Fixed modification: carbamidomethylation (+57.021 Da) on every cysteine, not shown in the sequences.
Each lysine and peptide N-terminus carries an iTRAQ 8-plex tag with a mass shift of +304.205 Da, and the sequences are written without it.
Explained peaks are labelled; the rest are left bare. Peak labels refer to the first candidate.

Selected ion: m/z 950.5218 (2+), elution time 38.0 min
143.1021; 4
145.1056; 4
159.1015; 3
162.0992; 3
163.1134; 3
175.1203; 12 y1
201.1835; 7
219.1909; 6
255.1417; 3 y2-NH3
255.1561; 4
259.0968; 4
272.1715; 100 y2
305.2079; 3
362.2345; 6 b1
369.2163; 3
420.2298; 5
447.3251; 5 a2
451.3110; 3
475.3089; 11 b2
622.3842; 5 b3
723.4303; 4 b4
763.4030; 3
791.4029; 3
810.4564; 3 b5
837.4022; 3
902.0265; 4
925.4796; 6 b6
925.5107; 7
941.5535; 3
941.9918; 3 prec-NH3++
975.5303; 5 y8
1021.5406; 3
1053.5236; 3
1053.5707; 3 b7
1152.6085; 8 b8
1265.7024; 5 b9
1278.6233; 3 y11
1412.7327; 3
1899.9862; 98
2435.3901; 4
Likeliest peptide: GLFTSDQVLFTDPR
P(correct): 0.99
Close rivals: none close
Modifications: only the fixed ones
Calculated monoisotopic mass: 1899.0045 Da
Explained intensity: 49%
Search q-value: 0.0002
Neutral mass: 1899.029 Da
Residues the ladder does not order: F10-D12

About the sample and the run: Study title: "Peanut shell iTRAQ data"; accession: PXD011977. Material from Arachis hypogaea was analysed. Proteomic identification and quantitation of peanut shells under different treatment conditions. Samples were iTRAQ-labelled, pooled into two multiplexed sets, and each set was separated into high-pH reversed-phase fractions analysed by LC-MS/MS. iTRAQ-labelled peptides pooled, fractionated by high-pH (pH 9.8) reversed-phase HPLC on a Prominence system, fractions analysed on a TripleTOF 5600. Experimental condition: run type: fraction series; material: shell; extract: high-pH reversed-phase peptide fraction; itraq channels: mixed treatment conditions. The peptides come from proteins digested with trypsin. Acquisition instrument: TripleTOF 5600.